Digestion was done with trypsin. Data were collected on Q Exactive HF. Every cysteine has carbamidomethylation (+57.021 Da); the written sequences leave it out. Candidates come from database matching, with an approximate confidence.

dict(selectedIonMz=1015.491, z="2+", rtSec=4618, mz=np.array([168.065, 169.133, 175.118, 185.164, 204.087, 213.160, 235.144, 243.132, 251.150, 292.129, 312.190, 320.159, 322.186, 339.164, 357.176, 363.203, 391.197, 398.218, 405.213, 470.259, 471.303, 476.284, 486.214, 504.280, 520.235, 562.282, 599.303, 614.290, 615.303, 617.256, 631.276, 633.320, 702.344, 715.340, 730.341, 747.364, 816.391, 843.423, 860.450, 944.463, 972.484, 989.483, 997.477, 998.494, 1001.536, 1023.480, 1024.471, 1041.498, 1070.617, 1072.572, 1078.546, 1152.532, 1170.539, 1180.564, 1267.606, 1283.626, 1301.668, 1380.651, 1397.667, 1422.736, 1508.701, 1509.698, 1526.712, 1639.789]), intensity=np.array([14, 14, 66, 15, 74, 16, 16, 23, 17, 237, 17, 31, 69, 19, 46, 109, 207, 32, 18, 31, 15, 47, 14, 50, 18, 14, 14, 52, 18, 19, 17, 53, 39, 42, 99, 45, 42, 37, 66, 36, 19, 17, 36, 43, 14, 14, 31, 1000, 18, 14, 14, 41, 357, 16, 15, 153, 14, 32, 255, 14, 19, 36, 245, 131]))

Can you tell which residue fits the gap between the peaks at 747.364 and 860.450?
They sit 113.086 apart, and that matches leucine or isoleucine (L/I) (residue mass 113.084).

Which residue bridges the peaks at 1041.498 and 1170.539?
A residue mass of 129.043, that of glutamate (E), matches the observed gap of 129.041.

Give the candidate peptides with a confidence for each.
AGYVIENLEPQTTYEFR (0.90)

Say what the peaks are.
y1 at 175.118, int(VI-CO) at 185.164, int(VI) at 213.160, int(IE) at 243.132, b3 at 292.129, int(GYV) at 320.159, y2 at 322.186, int(IEN-H2O) at 339.164, int(IEN) at 357.176, a4 at 363.203, b4 at 391.197, int(IENL) at 470.259, a5 at 476.284, b5 at 504.280, y4 at 614.290, b6 at 633.320, y5 at 715.340, b7-NH3 at 730.341, b7 at 747.364, y6 at 816.391, b8-NH3 at 843.423, b8 at 860.450, b9 at 989.483, y8-H2O at 1023.480, y8-NH3 at 1024.471, y8 at 1041.498, y9-H2O at 1152.532, y9 at 1170.539, y10 at 1283.626, y11-NH3 at 1380.651, y11 at 1397.667, y12-H2O at 1508.701, y12-NH3 at 1509.698, y12 at 1526.712, y13 at 1639.789

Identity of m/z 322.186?
mz=322.186; ion=y2; description=the last 2 residues (FR), charge 1+

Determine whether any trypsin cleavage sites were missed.
It has none.

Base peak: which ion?
Assignment for m/z 1041.498: y8, i.e. the last 8 residues (PQTTYEFR), charge 1+.